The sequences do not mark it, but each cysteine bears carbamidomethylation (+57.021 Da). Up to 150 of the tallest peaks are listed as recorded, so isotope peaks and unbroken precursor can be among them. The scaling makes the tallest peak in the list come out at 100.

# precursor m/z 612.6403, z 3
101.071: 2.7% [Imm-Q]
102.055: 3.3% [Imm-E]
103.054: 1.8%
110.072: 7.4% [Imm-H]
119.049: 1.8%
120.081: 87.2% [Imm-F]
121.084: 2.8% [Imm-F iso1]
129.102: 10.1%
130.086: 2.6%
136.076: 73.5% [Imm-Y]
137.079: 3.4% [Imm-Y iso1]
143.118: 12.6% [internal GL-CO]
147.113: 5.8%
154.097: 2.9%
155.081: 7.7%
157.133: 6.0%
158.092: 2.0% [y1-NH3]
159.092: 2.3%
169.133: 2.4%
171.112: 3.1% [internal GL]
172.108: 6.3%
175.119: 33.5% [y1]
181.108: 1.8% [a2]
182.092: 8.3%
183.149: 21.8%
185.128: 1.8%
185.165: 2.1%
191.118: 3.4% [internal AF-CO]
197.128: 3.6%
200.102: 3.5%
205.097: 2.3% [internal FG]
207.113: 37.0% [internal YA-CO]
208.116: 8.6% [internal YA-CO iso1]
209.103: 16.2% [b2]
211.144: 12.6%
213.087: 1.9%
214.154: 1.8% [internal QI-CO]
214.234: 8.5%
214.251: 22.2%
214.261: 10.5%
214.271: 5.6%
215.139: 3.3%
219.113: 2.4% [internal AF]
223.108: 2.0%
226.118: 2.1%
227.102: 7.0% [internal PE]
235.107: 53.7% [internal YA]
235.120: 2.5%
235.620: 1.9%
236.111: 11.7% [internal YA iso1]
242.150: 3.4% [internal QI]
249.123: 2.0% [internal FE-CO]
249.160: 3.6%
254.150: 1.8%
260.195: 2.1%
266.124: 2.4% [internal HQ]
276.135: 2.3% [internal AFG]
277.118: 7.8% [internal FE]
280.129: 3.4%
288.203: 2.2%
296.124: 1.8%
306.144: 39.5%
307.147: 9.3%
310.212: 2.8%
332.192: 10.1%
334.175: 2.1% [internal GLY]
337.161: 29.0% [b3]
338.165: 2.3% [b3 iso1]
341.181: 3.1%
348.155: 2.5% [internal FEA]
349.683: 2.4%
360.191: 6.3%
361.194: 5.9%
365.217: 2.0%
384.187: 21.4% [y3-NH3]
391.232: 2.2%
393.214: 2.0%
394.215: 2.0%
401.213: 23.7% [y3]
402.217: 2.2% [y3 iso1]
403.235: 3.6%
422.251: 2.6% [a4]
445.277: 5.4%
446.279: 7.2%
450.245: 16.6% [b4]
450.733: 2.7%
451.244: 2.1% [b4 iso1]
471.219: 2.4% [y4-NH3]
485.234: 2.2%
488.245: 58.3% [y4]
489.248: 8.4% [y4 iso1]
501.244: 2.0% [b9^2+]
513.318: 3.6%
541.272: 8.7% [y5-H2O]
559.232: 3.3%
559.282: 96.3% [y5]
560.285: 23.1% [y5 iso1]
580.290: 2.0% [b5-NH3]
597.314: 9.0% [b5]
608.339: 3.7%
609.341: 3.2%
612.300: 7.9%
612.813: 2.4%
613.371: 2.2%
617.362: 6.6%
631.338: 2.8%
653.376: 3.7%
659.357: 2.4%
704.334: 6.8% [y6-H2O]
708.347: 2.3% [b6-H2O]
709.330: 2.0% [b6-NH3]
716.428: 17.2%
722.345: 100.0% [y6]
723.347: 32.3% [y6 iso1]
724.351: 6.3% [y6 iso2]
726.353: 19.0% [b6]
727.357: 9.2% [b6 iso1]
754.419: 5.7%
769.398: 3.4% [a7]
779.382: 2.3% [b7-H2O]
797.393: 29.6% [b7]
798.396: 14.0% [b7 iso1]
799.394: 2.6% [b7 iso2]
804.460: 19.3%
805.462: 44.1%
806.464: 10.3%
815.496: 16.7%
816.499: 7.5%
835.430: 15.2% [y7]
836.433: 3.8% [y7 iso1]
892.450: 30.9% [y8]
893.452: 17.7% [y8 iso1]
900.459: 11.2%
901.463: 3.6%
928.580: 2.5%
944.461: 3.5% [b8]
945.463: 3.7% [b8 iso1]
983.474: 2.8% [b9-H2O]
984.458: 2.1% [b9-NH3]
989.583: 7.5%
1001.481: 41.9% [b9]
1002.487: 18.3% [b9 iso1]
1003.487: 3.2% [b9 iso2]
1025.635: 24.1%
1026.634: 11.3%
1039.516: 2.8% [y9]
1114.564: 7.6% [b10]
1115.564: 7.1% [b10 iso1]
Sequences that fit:
  AHQIFEAFGLYASPER | confident, 99%
Mods: none
Elemental formula: C85H122N22O24
Calculated monoisotopic mass: 1834.9002 Da
Error: -0.6 ppm
Matched intensity: 68%
Cleavages seen: 13 of 15
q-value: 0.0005
Precursor neutral mass: 1834.899 Da
Stretches of unproven order: A1-H2, P14-E15

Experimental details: Sample details: organism: microbial mat metagenome (Epsilon- and Gammaproteobacteria); material: filamentous microbial biofilm; setting: shallow-water marine gas vent, about 3 m depth; extract: total protein, Laemmli buffer and urea, in-gel trypsin digest; method: label-free nanoLC-MS/MS, C18, Q Exactive HF, data-dependent acquisition. Digestion was done with trypsin.